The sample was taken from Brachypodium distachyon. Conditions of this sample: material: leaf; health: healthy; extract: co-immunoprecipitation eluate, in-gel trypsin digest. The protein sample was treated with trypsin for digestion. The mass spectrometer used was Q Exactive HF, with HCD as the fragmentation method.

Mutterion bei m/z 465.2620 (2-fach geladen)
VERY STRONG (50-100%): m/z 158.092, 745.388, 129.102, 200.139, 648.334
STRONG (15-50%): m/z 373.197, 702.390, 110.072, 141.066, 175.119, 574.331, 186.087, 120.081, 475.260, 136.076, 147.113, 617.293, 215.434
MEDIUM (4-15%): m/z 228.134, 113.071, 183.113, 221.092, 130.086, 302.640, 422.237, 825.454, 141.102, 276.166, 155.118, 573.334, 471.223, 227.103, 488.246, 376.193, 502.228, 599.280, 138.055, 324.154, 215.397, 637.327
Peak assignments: 175.12 y1 | 376.19 y3 | 475.26 y4 | 574.33 y5 | 702.39 y6 | 228.13 b2 | 158.09 y1-17 | 200.14 a2
Candidate peptides:
  NIQVVSNR (0.99)
Modifications: none | Molecular formula: C38H68N14O13 | Calculated mass: 928.5090 Da | Error: +0.5 ppm | Matched intensity: 32% | Backbone bonds with an ion: 5 of 7 | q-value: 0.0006 | Precursor neutral mass: 928.509 Da